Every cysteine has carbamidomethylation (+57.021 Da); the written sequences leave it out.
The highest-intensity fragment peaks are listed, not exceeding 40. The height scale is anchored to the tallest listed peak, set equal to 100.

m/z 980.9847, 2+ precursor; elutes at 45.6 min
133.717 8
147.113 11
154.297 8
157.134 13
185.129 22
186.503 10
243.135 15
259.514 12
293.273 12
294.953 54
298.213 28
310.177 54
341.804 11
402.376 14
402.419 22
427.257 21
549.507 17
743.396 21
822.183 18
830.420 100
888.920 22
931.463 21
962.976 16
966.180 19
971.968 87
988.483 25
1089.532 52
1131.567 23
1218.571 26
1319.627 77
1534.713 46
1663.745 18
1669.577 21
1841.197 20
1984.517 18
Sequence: AIIESQTETGTPYM(ox)LYK (99%)
Modifications: oxidation on M14
Calculated monoisotopic mass: 1959.9499 Da
Error: +2.5 ppm
Share of listed intensity explained: 71%
Cleavages seen: 11 of 16
Protein match: Ribonucleoside-diphosphate reductase large subunit (RRM1, P23921)
Residues the ladder does not order: A1-I2, S5-Q6, P12-L15
Labelled peaks:
133.717 8 none
147.113 11 y1
154.297 8 none
157.134 13 a2
185.129 22 b2
186.503 10 none
243.135 15 int IE
259.514 12 none
293.273 12 none
294.953 54 none
298.213 28 b3
310.177 54 y2
341.804 11 none
402.376 14 none
402.419 22 none
427.257 21 b4
549.507 17 none
743.396 21 b7
822.183 18 none
830.420 100 y6
888.920 22 y15 2+
931.463 21 y7
962.976 16 none
966.180 19 none
971.968 87 parent-H2O 2+
988.483 25 y8
1089.532 52 y9
1131.567 23 b11
1218.571 26 y10
1319.627 77 y11
1534.713 46 y13
1663.745 18 y14
1669.577 21 none
1841.197 20 none
1984.517 18 none

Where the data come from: Species sampled: Homo sapiens. Fragmentation technique: HCD.